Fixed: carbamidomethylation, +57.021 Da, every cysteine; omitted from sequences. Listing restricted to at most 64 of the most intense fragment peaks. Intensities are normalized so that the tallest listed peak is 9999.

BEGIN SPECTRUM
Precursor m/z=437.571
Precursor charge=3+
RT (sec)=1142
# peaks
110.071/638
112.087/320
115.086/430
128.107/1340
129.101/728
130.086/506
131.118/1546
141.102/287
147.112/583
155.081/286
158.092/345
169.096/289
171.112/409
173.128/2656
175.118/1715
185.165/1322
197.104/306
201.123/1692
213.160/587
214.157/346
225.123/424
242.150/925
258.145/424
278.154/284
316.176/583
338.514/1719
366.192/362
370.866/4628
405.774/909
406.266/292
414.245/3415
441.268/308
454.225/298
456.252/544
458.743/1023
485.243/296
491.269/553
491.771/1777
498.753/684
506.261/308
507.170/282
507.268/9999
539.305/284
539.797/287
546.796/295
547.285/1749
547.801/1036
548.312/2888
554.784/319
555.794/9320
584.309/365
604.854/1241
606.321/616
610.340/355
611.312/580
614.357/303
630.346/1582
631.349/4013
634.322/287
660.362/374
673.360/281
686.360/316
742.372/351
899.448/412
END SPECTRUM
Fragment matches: 112.087 (R-NH3 immonium), 141.102 (int(PA-CO)), 158.092 (y1-NH3), 169.096 (int(PA)), 173.128 (a2), 175.118 (y1), 201.123 (b2), 338.514 (y9+++), 370.866 (y10+++), 458.743 (y8++), 498.753 (y9-NH3++), 507.268 (y9++), 547.285 (y10-NH3++), 555.794 (y10++), 606.321 (y11++), 899.448 (y8-NH3)
First choice: VTPPASRAPQMR (confidence 90%)
Mods: none | Molecular formula: C55H95N19O16S | Theoretical neutral mass: 1309.6925 Da | Cleavages seen: 5 of 11 | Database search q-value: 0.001 | Protein's organism: Mus musculus | Precursor neutral mass: 1309.691 Da

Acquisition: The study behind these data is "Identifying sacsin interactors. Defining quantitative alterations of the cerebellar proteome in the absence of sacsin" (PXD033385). Species listed for the study: Homo sapiens and Mus musculus. The sample: strain: C57BL/6; material: cerebellum; genotype: wild type; extract: whole tissue lysate (8 M urea); method: Orbitrap Exploris 480. Proteins were digested with trypsin. The data were collected using HCD fragmentation.